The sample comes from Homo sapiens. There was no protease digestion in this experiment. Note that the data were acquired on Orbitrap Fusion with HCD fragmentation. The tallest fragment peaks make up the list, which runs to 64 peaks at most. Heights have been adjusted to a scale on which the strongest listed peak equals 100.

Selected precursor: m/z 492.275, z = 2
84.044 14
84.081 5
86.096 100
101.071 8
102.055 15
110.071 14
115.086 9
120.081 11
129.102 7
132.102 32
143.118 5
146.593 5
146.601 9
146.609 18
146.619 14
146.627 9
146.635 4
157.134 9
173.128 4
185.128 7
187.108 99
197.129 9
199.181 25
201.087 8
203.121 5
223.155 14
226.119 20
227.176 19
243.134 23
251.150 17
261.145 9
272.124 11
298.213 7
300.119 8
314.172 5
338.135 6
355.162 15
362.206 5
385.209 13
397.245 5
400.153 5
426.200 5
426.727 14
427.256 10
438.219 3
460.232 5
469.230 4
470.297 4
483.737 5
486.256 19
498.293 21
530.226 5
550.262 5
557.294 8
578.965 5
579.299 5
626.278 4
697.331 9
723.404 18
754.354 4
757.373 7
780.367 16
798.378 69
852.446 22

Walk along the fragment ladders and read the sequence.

The precursor at m/z 492.275 with charge 2+ has a neutral mass of 982.535 Da.

y-ion series, C-terminus onward, starting at 19.018 (water plus a proton):
y1 132.102: +113.084 = L/I
y2 261.145: +129.043 = E
y4 486.256: +225.111 = a gap (could be P + Q, in either order)
y5 557.294: +71.038 = A
y7 757.373: +200.079 = a gap (could be A + E, or C + P, in either order)
Whole peptide (MH+) minus the last y ion: 226.17 = a mass that would fit L/I + L/I

b ions, from the N-terminus, starting at a proton (1.007):
b2 227.176: +226.169 = a mass that would fit L/I + L/I
b3 298.213: +71.037 = A
b4 427.256: +129.043 = E
b5 498.293: +71.037 = A
b7 723.404: +225.111 = a gap (could be P + Q, in either order)
b8 852.446: +129.042 = E
From the last b ion to the whole peptide (MH+ - H2O): 113.09 = L/I

Reading, N- to C-terminus: <gap 226.169>AEA<gap 225.111>EL (unresolved stretches are given as masses). Leu and Ile weigh the same, so both are written L.

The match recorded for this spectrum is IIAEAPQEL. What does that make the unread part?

The gap of 226.169 is II, calculated 226.168.
The gap of 225.111 is PQ, calculated 225.111.
Its calculated mass is 982.534 Da, and the precursor gives 982.535.

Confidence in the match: 99%
What each peak is: 132.102 = y1, 261.145 = y2, 486.256 = y4, 557.294 = y5, 757.373 = y7, 227.176 = b2, 298.213 = b3, 427.256 = b4, 498.293 = b5, 723.404 = b7, 852.446 = b8, 243.134 = y2-18, 469.230 = y4-17, 199.181 = a2, 470.297 = a5, 272.124 = AEA internal, 314.172 = IAE internal, 355.162 = PQE internal, 385.209 = IAEA internal, 426.200 = EAPQ internal, 84.044 = imm(E-18), 86.096 = imm(L/I), 101.071 = imm(Q), 102.055 = imm(E)